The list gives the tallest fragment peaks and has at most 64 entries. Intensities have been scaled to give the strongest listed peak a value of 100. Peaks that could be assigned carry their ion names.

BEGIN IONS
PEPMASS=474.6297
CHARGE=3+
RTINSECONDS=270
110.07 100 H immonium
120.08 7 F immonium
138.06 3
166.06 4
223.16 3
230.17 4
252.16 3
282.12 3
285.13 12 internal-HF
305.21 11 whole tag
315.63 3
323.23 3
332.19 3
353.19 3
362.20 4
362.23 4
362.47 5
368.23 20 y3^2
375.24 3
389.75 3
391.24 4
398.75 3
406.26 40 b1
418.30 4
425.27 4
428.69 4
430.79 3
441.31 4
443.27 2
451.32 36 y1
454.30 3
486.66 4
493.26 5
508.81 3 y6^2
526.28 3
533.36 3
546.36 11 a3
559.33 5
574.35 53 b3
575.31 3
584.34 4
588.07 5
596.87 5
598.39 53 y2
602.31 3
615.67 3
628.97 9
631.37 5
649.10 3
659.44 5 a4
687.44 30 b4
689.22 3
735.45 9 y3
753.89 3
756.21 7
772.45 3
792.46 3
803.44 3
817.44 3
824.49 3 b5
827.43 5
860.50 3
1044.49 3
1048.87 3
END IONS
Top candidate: (tmtpro)-TPALHFK(tmtpro)
Estimated confidence: very likely
Elemental formula: C55[13C]14H110N12[15N]4O15
Mass error: -1.0 ppm
Explained intensity: 69%
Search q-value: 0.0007
Taxon: Homo sapiens
Stretches of unproven order: P2-A3

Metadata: This one is from Homo sapiens. Sample conditions: run type: fraction series; material: spinal cord tissue; extract: high-pH reversed-phase peptide fraction; fraction: 23. The proteins were cleaved with trypsin. The instrument in this experiment was Orbitrap Astral; ions were fragmented by HCD.